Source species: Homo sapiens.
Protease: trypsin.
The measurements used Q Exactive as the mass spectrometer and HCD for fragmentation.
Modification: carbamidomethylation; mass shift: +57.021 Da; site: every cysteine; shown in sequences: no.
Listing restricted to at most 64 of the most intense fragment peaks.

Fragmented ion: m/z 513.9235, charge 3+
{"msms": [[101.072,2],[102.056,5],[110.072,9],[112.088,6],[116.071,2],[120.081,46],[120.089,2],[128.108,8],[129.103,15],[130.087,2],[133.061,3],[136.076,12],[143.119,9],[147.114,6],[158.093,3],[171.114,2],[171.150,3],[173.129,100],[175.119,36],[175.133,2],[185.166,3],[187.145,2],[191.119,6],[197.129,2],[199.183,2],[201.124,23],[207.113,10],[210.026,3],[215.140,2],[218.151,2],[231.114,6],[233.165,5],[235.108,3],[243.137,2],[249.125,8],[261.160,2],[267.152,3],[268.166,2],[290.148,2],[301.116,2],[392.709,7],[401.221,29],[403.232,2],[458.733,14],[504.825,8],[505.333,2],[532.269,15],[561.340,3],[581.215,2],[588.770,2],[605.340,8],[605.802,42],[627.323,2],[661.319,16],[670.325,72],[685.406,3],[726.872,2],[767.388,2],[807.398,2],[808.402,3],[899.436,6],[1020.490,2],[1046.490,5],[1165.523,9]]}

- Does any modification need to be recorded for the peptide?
  None.

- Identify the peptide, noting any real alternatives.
  SIEFFDQNRLDR - confident, 99%

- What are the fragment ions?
  173.129 a2+, 670.325 y10++, 120.081 immonium F, 605.802 y9++, 175.119 y1+, 401.221 y6++, 201.124 b2+, 661.319 y10-H2O++, 532.269 y8++, 458.733 y7++, 392.709 y6-NH3++, 112.088 immonium R-NH3, 899.436 y7-NH3+, 102.056 immonium E, 158.093 y1-NH3+, 215.140 int(IE-CO), 101.072 immonium Q, 726.872 y11++, 290.148 y2+, 403.232 y3+, 243.137 int(IE)

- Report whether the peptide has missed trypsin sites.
  1, located after R9.

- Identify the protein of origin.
  Polycomb complex protein BMI-1 (BMI1, P35226), residues 134 to 145.

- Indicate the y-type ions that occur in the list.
  y1, y2, y3, y6, y7, y8, y9, y10 and y11.

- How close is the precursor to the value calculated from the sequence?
  The theoretical m/z is 513.9232, which gives an error of +0.6 ppm.